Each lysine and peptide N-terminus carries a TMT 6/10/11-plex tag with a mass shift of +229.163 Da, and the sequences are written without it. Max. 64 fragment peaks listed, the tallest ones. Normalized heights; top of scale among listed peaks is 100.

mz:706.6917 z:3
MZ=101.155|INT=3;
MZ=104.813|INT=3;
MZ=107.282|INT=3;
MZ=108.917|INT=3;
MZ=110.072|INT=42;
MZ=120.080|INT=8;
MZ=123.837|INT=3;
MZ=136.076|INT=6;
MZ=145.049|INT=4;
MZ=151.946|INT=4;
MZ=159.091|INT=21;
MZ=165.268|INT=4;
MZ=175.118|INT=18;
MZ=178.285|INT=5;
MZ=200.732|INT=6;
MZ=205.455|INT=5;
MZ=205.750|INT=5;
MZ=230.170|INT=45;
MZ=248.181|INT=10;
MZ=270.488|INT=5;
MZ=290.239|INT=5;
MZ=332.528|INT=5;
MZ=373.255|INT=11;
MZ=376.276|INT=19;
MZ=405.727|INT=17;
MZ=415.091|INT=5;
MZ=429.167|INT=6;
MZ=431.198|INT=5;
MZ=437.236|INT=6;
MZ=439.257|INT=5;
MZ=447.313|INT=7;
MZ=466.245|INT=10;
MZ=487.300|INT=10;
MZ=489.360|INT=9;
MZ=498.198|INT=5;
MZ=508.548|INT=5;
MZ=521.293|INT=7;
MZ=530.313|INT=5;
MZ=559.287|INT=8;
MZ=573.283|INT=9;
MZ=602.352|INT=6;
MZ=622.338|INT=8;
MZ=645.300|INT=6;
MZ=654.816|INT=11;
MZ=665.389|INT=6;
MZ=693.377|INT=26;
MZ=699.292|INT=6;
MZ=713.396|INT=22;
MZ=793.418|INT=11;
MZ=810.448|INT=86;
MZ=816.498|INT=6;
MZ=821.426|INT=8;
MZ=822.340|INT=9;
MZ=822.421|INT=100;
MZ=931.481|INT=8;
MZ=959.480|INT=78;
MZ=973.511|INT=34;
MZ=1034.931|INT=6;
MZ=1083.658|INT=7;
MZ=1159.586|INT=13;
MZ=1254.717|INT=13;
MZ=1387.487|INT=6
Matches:
1. YQTAEHWYPPELQAR (99%)
Modified residues: only the fixed ones
Chemical formula: C95[13C]4H141N24[15N]O27
Mass error: -0.0 ppm
Matched intensity: 68%
Order not shown by the fragments: Y1-Q2, P10-E11, L12-A14
Identified fragments:
175.118  y1
487.300  y4
713.396  y6
810.448  y7
405.727  y7++
973.511  y8
1159.586  y9
521.293  b2
622.338  b3
693.377  b4
822.421  b5
959.480  b6
573.283  b7++
654.816  b8++
793.418  y7-NH3
931.481  a6
110.072  immonium H
136.076  immonium Y
159.091  immonium W
230.170  whole tag

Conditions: The sample was prepared from Canis lupus familiaris. Conditions of this sample: strain: MDCK-II. The proteins had been digested by trypsin. Mass spectrometer used: Orbitrap Fusion Lumos.